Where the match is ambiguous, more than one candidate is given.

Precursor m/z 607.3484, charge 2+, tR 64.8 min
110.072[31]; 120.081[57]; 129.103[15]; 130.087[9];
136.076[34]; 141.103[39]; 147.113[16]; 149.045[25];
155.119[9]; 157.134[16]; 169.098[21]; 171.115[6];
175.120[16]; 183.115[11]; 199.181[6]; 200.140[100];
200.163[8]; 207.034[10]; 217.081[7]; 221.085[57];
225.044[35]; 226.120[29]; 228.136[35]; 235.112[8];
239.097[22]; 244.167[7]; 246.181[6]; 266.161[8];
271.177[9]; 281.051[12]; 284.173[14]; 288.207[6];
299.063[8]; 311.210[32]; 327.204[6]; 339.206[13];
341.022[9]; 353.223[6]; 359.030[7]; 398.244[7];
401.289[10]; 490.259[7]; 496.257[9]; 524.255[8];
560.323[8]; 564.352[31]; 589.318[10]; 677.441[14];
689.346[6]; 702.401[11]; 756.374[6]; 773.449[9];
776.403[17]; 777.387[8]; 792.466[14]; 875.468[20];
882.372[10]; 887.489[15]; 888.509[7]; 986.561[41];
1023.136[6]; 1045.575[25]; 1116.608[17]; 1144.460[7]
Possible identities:
1. NIVNALVDEVK	confident, 99%
Formula: C53H92N14O18
Precursor error: +8.9 ppm
Organism: Saccharomyces cerevisiae
Observed mass: 1212.682 Da
Termini: one end was not made by the enzyme
Order taken from the database: N1-I2, D8-E9
What each peak is: y1-H2O (129.103) | y1-NH3 (130.087) | y1 (147.113) | a2 (200.140) | b2 (228.136) | y2 (246.181) | b3 (327.204) | internal-IVNA (398.244) | y4 (490.259) | y5 (589.318) | y6 (702.401) | y7 (773.449) | y8 (887.489) | y9 (986.561)

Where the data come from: The sample was obtained from Saccharomyces cerevisiae. Experimental condition: material: mitochondria; genotype: wild type; method: Orbitrap Exploris 480, DDA positive mode. Enzyme used for proteolysis: trypsin. The fragments were produced by HCD.